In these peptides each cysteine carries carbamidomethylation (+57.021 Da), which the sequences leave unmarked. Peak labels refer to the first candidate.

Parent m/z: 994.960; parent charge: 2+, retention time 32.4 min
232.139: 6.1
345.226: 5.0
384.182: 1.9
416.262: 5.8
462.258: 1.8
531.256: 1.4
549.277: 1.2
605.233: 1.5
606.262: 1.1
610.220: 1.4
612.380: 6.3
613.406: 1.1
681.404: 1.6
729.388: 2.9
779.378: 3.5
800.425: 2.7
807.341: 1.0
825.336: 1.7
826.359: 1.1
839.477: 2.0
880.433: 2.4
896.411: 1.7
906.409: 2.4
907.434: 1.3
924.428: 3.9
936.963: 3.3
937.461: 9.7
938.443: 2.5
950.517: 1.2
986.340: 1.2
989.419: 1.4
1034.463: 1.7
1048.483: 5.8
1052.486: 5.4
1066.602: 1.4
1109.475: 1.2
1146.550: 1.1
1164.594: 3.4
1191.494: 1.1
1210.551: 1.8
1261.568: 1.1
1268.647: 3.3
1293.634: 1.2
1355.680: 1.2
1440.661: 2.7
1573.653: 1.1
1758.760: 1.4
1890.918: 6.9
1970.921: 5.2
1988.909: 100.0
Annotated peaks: y2 at 232.14, y3 at 345.23, b4-H2O at 384.18, y4 at 416.26, b5-H2O at 531.26, b5 at 549.28, y6 at 612.38, y7-H3PO4 at 681.40, y7 at 779.38, b7-H2O at 807.34, b7 at 825.34, y9-H3PO4 at 839.48, y8 at 880.43, b8-H2O at 906.41, b8 at 924.43, y9 at 937.46, b9-H2O at 1034.46, y10-NH3 at 1048.48, b9 at 1052.49, y11-H3PO4 at 1066.60, b10 at 1109.48, y11-H2O at 1146.55, y11 at 1164.59, b11 at 1210.55, y12 at 1293.63, y13 at 1440.66, b14 at 1573.65
Potential peptides: {"ATQTFM[+15.9949]EVQGTS[+79.9663]PVALGR": 0.99}
Chemical formula: C81H134N23O31PS
Calculated monoisotopic mass: 1987.9074 Da
Share of listed intensity explained: 36%
Backbone bonds with an ion: 11 of 17
Measured neutral mass: 1987.905 Da

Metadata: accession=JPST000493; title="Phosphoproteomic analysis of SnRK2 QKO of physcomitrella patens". Experimental condition: organism: Physcomitrella patens. Protein digestion was performed with trypsin. Instrument used: TripleTOF 5600.